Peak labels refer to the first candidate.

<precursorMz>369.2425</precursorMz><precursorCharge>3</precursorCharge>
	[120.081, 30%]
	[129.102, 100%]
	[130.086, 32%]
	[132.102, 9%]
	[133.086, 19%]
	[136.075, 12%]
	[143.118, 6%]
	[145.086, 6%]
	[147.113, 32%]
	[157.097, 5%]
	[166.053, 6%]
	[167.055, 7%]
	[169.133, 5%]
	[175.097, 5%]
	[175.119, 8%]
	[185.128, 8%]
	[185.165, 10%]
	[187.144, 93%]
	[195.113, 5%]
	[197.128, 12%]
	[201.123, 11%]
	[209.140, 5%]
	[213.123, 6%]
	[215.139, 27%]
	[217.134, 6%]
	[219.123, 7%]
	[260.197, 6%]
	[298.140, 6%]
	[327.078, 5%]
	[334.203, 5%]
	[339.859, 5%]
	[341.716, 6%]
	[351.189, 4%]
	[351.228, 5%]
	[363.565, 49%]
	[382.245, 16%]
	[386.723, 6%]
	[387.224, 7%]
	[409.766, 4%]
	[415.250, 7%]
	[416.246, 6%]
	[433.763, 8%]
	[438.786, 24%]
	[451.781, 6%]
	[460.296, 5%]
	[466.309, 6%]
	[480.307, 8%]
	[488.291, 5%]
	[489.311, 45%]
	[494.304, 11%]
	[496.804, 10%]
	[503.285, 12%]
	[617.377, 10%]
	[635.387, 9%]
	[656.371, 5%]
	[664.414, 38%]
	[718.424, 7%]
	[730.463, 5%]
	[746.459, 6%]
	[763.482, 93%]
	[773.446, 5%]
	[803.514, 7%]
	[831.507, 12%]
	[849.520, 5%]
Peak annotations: y1 (147.11), y2 (260.20), y5 (664.41), y6 (763.48), y6++ (382.25), y7++ (438.79), y8++ (489.31), b8++ (480.31), y1-H2O (129.10), y1-NH3 (130.09), y6-NH3 (746.46), b2-NH3 (213.12), b6-NH3++ (341.72), b7-NH3++ (415.25), prec-NH3+++ (363.57), int. TI-CO (187.14), int. TI-H2O (197.13), int. VT (201.12), int. TI (215.14), F immonium (120.08)
Plausible peptides: {"KTIVTRFLK": "confident, 99%"}
Formula: C52H92N14O12
Calculated mass: 1104.7019 Da
Precursor error: +3.4 ppm
Cleavages seen: 6 of 8
Observed mass: 1104.706 Da

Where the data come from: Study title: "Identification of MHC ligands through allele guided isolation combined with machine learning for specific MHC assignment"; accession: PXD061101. The sample originates from Homo sapiens. Sample conditions: strain: LP-1; material: cell line MHC class I immunopeptides; extract: sequential acetonitrile elution (mix). Undigested sample; no protease applied. Mass spectrometer Q Exactive, fragmentation HCD.